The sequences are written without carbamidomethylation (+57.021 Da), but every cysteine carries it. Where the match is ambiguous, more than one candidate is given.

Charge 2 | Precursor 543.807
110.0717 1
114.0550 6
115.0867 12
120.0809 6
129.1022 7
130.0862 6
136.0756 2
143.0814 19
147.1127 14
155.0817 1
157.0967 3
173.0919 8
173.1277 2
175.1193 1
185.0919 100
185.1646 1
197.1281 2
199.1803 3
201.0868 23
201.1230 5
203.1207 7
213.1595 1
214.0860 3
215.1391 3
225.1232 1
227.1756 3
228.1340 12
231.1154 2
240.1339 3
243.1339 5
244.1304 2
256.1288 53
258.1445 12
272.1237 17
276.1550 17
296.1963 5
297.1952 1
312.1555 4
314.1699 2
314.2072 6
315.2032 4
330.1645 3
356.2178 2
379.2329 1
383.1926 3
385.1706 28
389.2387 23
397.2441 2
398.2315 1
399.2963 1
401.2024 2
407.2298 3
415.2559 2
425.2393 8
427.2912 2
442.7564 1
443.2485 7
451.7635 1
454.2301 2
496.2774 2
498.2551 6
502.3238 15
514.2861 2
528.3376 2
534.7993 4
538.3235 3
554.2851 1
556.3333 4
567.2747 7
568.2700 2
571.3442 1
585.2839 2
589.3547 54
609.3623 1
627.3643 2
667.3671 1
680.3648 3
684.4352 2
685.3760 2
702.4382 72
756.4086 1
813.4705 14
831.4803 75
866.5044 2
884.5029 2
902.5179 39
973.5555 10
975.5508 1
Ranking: {"(ac)-AAAELSLLEK": "99%"}
Mods: acetylation on the N-terminus
Theoretical neutral mass: 1085.5968 Da
Matched intensity: 89%
Backbone bonds with an ion: 9 of 9
Source protein: Eukaryotic translation elongation factor 1 epsilon-1 (EEF1E1, O43324)
Annotation: 114.0550 [b1+], 115.0867 [int. AA-CO], 129.1022 [y1-H2O+], 130.0862 [y1-NH3+], 143.0814 [int. AA], 147.1127 [y1+], 157.0967 [a2+], 173.0919 [int. AE-CO], 173.1277 [int. LS-CO], 185.0919 [b2+], 199.1803 [int. LL-CO], 201.0868 [int. AE], 201.1230 [int. LS], 215.1391 [int. EL-CO], 225.1232 [int. EL-H2O], 227.1756 [int. LL], 228.1340 [a3+], 243.1339 [int. EL], 256.1288 [b3+], 258.1445 [y2-H2O+], 272.1237 [int. AAE], 276.1550 [y2+], 296.1963 [int. LSL-H2O], 312.1555 [int. ELS-H2O], 314.1699 [int. AEL], 314.2072 [int. LSL], 330.1645 [int. ELS], 356.2178 [int. LLE], 385.1706 [b4+], 389.2387 [y3+], 401.2024 [int. AELS], 427.2912 [int. LSLL], 442.7564 [y8-H2O++], 443.2485 [y8-NH3++], 451.7635 [y8++], 498.2551 [b5+], 502.3238 [y4+], 534.7993 [p-H2O++], 567.2747 [b6-H2O+], 571.3442 [y5-H2O+], 585.2839 [b6+], 589.3547 [y5+], 680.3648 [b7-H2O+], 702.4382 [y6+], 813.4705 [y7-H2O+], 831.4803 [y7+], 884.5029 [y8-H2O+], 902.5179 [y8+], 973.5555 [y9+]

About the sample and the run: The sample was prepared from Homo sapiens. Method used for fragmentation: HCD.